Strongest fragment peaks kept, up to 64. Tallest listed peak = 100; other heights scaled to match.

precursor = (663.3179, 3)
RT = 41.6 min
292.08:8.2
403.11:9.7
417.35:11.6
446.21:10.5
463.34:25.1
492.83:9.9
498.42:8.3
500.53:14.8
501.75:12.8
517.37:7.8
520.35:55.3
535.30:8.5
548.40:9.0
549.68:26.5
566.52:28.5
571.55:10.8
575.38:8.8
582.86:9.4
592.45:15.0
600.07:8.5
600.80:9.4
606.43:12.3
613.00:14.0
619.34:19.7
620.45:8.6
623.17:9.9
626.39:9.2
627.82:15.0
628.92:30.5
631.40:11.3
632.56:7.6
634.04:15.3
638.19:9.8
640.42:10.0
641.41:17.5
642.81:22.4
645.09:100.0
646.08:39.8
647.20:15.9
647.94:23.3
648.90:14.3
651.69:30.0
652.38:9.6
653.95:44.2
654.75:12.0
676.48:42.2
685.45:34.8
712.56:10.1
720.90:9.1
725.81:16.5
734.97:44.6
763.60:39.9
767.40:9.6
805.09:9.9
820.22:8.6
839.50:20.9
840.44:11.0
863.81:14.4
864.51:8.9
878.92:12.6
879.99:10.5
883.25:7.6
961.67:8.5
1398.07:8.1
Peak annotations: y4 = 463.34; y5 = 520.35; y6 = 619.34; y7 = 676.48; y8 = 839.50; b11++ = 575.38; b13++ = 685.45; b14++ = 734.97; b15++ = 763.60; b6-H2O = 640.42; b6-NH3 = 641.41; b10-H2O++ = 492.83; b11-H2O++ = 566.52; b12-H2O++ = 647.94; y6 isotope = 620.45; y8 isotope = 840.44
Best candidate: KAIEESN(deam)GATFYGVGNSSR
Estimated probability: 90%
Could also be: none close
PTMs: deamidation on N7 | Chemical formula: C84H130N24O32 | Calculated monoisotopic mass: 1986.9283 Da | Precursor mass error: +1.8 ppm | Backbone bonds with an ion: 5 of 18 | Measured neutral mass: 1986.932 Da | Residues whose order the peaks leave open: K1-F11, N16-R19

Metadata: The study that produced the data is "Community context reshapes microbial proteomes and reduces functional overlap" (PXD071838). For digestion, trypsin was used. The experiment used CID for fragmentation. Fragment masses are of low resolution, good to about 0.5 m/z.